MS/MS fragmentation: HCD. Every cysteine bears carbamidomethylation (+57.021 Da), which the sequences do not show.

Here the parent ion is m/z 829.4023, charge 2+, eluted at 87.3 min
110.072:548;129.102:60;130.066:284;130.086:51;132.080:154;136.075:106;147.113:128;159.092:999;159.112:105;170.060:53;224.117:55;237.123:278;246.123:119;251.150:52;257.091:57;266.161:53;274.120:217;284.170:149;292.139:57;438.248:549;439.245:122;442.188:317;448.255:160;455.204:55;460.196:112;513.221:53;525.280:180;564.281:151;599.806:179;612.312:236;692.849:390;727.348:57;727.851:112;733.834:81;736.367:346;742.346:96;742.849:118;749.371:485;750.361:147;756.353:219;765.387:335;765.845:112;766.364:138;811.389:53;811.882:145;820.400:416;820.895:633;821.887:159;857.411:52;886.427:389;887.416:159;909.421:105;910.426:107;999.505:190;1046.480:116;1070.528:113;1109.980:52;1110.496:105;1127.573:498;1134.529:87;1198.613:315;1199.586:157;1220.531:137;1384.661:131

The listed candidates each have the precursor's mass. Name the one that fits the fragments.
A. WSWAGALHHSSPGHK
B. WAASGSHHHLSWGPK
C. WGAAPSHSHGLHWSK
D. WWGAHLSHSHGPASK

A; WSWAGALHHSSPGHK. Matched b and y ions by option: 21 for A, 3 for B, 3 for C and 4 for D.

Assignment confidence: 0.99
Peak assignments: 147.113 (y1) | 284.170 (y2) | 438.248 (y4) | 525.280 (y5) | 612.312 (y6) | 749.371 (y7) | 886.427 (y8) | 999.505 (y9) | 1070.528 (y10) | 1127.573 (y11) | 564.281 (y11++) | 1198.613 (y12) | 599.806 (y12++) | 1384.661 (y13) | 692.849 (y13++) | 736.367 (y14++) | 274.120 (b2) | 460.196 (b3) | 909.421 (b8) | 1046.480 (b9) | 756.353 (b14++) | 129.102 (y1-H2O) | 130.086 (y1-NH3) | 266.161 (y2-H2O) | 727.348 (y14-H2O++) | 727.851 (y14-NH3++) | 442.188 (b3-H2O) | 513.221 (b4-H2O) | 246.123 (a2) | 820.400 (p-H2O++) | 820.895 (p-NH3++) | 251.150 (int(LH)) | 292.139 (int(PGH)) | 110.072 (imm(H)) | 159.092 (imm(W)) | 910.426 (b8 13C)